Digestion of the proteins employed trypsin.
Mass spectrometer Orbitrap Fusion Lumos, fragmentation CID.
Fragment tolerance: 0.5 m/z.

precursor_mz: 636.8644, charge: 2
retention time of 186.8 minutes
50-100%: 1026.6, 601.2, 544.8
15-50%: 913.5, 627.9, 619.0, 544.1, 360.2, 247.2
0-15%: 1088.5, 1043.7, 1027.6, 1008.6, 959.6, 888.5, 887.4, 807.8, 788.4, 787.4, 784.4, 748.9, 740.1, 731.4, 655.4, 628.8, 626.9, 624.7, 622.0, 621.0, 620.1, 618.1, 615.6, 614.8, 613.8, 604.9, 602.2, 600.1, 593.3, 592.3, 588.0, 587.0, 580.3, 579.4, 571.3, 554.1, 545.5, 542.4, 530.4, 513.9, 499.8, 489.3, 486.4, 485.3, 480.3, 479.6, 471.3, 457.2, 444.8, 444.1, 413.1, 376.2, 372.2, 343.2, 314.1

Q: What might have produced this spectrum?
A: (tmt)-IQAIELEDL 0.95

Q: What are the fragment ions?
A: y_2 = 247.2; b_1 = 343.2; y_3 = 376.2; y_4 = 489.3; b_3 = 542.4; precursor-H2O++ = 627.9; b_4 = 655.4; y_6 = 731.4; b_5 or y_7-H2O = 784.4; b_7-H2O = 1008.6; b_7 = 1026.6; b_7 isotope = 1027.6

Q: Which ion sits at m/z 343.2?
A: The peak at m/z 343.2 is the ion b_1, which here means the first residue (I), charge 1+.

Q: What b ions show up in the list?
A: b1, b3, b4 and b7.

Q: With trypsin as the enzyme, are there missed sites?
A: Zero missed sites.